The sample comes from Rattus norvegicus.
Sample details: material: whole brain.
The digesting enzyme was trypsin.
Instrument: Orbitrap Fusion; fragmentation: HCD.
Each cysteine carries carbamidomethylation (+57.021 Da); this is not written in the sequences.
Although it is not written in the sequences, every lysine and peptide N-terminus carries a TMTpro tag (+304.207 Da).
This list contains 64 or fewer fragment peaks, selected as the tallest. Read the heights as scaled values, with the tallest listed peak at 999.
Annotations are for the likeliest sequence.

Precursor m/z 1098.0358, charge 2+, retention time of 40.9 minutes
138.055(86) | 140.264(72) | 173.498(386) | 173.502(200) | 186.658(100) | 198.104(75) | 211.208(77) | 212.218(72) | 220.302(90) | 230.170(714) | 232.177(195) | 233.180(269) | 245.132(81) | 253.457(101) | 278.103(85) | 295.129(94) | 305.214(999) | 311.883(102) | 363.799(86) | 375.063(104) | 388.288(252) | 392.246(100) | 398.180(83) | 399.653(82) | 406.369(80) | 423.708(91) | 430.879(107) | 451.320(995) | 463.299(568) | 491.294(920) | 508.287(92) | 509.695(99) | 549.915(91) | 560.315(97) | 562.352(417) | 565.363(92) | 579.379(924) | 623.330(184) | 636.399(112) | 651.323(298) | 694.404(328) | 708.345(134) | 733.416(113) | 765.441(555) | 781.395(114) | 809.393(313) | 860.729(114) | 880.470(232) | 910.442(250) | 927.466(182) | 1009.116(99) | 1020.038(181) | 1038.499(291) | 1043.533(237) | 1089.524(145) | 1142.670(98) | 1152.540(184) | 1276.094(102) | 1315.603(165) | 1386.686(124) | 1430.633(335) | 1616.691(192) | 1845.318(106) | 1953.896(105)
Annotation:
ion	m/z
y1	451.320
y2	579.379
y3	694.404
y4	765.441
y5	880.470
y6	1043.533
y9	1386.686
b1	491.294
b2	651.323
b3	708.345
b4	809.393
b5	910.442
b6	1038.499
b7	1152.540
b8	1315.603
b9	1430.633
b11	1616.691
y2-NH3	562.352
a1	463.299
a2	623.330
a4	781.395
parent-NH3(2+)	1089.524
cleaved tag	305.214
Ranking:
1. WCGTTQNYDADQK [secure]
Modifications: only the fixed ones | Formula: C82[13C]14H145N21[15N]4O31S | Calculated mass: 2194.0610 Da | Precursor mass error: -1.8 ppm | Intensity explained: 62% | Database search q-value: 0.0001 | Protein: Fibronectin (Fn1, P04937) | Protein's organism: Rattus norvegicus | Order taken from the database: none